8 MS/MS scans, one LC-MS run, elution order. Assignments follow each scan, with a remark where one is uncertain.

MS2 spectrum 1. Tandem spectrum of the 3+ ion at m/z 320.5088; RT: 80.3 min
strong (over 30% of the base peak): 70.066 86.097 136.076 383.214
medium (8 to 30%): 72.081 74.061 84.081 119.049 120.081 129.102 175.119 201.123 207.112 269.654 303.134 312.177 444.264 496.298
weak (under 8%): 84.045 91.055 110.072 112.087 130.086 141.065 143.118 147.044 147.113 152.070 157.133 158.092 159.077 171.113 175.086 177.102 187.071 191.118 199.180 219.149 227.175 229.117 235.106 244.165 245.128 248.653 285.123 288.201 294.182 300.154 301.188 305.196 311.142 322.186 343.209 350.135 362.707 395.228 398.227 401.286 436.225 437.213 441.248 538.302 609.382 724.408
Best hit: YADLLAHR at M+1 (99%)
Ions assigned: 136.076 is imm Y | 86.097 is imm L/I | 383.214 is y3 | 496.298 is y4 | 175.119 is y1 | 201.123 is internal DL-CO | 207.112 is a2 | 312.177 is y2 | 300.154 is internal ADL | 199.180 is internal LL-CO | 248.653 is y4++ | 609.382 is y5 | 305.196 is y5++ | 229.117 is internal DL | 187.071 is internal AD | 110.072 is imm H | 350.135 is b3 | 398.227 is y7++ | 322.186 is internal LAH | 362.707 is y6++ | 159.077 is internal AD-CO | 235.106 is b2 | 158.092 is y1-NH3 | 227.175 is internal LL | 112.087 is imm R-NH3 | 724.408 is y6

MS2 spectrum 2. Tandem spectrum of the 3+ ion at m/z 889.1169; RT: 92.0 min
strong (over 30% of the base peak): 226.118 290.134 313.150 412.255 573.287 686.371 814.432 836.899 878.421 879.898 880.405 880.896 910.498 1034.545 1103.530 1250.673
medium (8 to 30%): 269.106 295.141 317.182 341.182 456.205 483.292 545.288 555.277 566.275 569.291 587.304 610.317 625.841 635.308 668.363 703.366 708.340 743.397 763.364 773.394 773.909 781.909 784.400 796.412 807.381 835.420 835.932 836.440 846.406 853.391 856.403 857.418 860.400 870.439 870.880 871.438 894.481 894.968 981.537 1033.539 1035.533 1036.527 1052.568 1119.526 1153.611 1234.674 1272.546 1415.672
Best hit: MHPISPGSAPQPSQPTAAP(ox)TAAAAPPAK (35%)
Ions assigned: 1250.673 is y14 | 1103.530 is b11 | 412.255 is y4 | 910.498 is y10 | 878.421 is b9 | 313.150 is internal QPS | 1415.672 is b14 | 555.277 is internal PTAAP(ox)T | 295.141 is internal QPS-H2O | 981.537 is y11 | 781.909 is y17++ | 625.841 is y14++ | 269.106 is b2 | 341.182 is internal PTAA | 1052.568 is y12 | 566.275 is b5 | 807.381 is b8 | 708.340 is b14++ | 1153.611 is y13 | 860.400 is b9-H2O | 635.308 is b13-H2O++ | 773.394 is y17-NH3++ | 483.292 is y5

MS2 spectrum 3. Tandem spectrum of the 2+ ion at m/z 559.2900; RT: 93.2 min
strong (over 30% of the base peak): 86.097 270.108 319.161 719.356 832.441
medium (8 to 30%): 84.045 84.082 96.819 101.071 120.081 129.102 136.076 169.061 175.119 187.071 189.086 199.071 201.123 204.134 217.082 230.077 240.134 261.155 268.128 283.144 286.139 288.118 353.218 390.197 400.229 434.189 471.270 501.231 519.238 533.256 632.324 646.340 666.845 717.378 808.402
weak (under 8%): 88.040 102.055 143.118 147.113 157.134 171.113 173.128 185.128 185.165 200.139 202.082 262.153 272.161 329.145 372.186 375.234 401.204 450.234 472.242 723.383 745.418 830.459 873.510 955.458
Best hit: EGVISLEE(cam)GK (70%)
Ions assigned: 86.097 is imm L/I | 719.356 is y6 | 832.441 is y7 | 187.071 is b2 | 286.139 is b3 | 632.324 is y5 | 204.134 is y2 | 129.102 is y1-H2O | 519.238 is y4 | 390.197 is y3 | 84.045 is imm E-H2O | 501.231 is y4-H2O | 169.061 is b2-H2O | 268.128 is b3-H2O | 84.082 is imm K-NH3 | 102.055 is a1 | 147.113 is y1 | 372.186 is y3-H2O

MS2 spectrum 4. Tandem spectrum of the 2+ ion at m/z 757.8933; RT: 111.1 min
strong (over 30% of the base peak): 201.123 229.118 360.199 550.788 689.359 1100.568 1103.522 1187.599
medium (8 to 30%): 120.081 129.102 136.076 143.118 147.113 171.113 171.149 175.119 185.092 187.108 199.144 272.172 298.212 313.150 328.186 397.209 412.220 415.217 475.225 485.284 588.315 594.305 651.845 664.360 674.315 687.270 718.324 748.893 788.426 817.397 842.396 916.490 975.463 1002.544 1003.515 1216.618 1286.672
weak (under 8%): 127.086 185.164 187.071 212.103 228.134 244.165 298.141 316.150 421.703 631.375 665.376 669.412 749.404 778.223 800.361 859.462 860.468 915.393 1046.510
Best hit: VEVSPSGAVTLN(deam)GQR (99%)
Ions assigned: 1100.568 is y11 | 229.118 is b2 | 550.788 is y11++ | 201.123 is a2 | 1187.599 is y12 | 689.359 is y6 | 360.199 is y3 | 594.305 is y12++ | 475.225 is y4 | 788.426 is y7 | 328.186 is b3 | 175.119 is y1 | 415.217 is b4 | 1003.515 is y10 | 916.490 is y9 | 187.108 is internal VS | 1286.672 is y13 | 748.893 is prec-H2O++ | 171.113 is internal AV | 397.209 is b4-H2O | 588.315 is y5 | 313.150 is internal PSGA | 412.220 is internal PSGAV | 143.118 is internal AV-CO | 185.092 is internal SP | 298.141 is internal EVS-H2O | 316.150 is internal EVS | 860.468 is y8 M+1 | 228.134 is internal GAV | 859.462 is y8

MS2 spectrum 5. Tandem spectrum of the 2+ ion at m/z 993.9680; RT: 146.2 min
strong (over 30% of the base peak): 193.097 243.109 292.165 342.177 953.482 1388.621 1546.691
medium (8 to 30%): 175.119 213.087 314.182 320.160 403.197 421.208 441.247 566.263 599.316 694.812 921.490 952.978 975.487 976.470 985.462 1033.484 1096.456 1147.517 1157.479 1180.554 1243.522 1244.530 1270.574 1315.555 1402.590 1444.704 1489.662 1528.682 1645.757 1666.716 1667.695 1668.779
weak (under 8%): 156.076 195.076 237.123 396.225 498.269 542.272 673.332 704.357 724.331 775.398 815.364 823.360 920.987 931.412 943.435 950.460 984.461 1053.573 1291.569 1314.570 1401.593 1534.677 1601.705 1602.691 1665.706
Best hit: (cam)-ANVVGTPGSGFGASGEGYFR (75%)
Ions assigned: 1388.621 is y14 | 342.177 is b3 | 243.109 is b2 | 1546.691 is y16 | 1645.757 is y17 | 441.247 is b4 | 175.119 is y1 | 694.812 is y14++ | 314.182 is a3 | 985.462 is prec-NH3++ | 599.316 is b6 | 1489.662 is y15 | 1147.517 is y11 | 1528.682 is y16-H2O | 542.272 is y4 | 1291.569 is y13 | 943.435 is y9 | 498.269 is b5 | 815.364 is y7

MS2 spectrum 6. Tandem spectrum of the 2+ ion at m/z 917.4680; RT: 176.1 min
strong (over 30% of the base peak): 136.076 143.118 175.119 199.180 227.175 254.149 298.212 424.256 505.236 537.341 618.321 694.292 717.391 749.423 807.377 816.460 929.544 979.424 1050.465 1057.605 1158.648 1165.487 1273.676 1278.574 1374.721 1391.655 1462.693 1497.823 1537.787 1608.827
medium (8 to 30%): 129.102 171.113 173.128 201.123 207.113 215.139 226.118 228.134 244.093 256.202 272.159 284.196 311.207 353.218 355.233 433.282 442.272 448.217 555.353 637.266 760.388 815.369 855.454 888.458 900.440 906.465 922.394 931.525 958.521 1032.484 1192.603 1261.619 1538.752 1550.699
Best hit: GLTVALLDAGDIGGGTSC(cam)R at M+1 (99%)
Ions assigned: 1165.487 is y12 | 298.212 is internal ALL | 1278.574 is y13 | 979.424 is y10 | 1050.465 is y11 | 694.292 is y7 | 175.119 is y1 | 1391.655 is y14 | 537.341 is b6-H2O | 424.256 is b5-H2O | 143.118 is a2 | 807.377 is y8 | 254.149 is b3-H2O | 1462.693 is y15 | 272.159 is b3 | 284.196 is internal VAL | 353.218 is b4-H2O | 171.113 is b2 | 555.353 is b6 | 244.093 is internal DAG | 228.134 is internal IGG | 888.458 is y18++ | 637.266 is y6

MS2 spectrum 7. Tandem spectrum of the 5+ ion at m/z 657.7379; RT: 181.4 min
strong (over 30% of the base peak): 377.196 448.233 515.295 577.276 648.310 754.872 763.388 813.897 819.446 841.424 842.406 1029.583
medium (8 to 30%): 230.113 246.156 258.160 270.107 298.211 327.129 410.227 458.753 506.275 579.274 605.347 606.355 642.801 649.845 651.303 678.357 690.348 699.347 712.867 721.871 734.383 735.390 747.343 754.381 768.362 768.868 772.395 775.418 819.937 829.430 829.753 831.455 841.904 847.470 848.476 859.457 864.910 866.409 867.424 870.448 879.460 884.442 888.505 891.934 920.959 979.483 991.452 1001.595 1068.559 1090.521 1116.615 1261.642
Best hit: ITHDRPVPLPGDGSTITQLGHVDDLAEAMAR at M+2 (99%)
Ions assigned: 577.276 is y5 | 448.233 is y4 | 1029.583 is b9 | 813.897 is y15++ | 648.310 is y6 | 841.424 is b24+++ | 515.295 is b9++ | 819.446 is b7 | 377.196 is y3 | 772.395 is b15++ | 246.156 is y2 | 1261.642 is b24++ | 870.448 is y16++ | 678.357 is b13++ | 712.867 is b14-H2O++ | 458.753 is b8++ | 649.845 is b12++ | 991.452 is y9 | 699.347 is y13++ | 642.801 is y12++ | 1090.521 is y10 | 721.871 is b14++ | 410.227 is b7++ | 819.937 is b16-H2O++ | 327.129 is internal PGDG | 270.107 is internal PGD | 879.460 is b17++ | 230.113 is internal TQ | 920.959 is y17++

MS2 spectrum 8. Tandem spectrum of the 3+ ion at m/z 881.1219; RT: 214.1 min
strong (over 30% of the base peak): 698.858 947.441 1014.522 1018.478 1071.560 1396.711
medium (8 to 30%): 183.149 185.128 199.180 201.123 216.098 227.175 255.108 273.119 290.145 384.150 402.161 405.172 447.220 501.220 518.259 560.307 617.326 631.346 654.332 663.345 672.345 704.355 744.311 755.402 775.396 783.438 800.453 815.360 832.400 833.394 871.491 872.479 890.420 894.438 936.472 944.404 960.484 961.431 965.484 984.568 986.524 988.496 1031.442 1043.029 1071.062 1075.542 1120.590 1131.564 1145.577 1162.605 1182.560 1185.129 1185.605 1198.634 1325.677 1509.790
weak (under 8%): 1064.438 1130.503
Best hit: (cam)-NTEVLGVSVDSQFSHLAWIQTPR (30%)
Ions assigned: 1071.560 is y19++ M+1 | 1014.522 is y18++ | 936.472 is y16++ | 1071.062 is y19++ | 402.161 is b3 | 273.119 is b2 | 1120.590 is y20++ | 871.491 is y7 | 1185.605 is b21++ | 255.108 is b2-H2O | 1185.129 is y21++ | 800.453 is y6 | 984.568 is y8 | 384.150 is b3-H2O

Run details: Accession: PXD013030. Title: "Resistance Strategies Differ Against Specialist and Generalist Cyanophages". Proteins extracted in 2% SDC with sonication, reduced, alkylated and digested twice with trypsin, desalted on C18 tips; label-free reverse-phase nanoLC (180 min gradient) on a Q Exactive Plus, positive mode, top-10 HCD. Experimental condition: organism: Synechococcus; treatment: cyanophage infection. Proteolytic enzyme: trypsin. Ion dissociation was performed by HCD.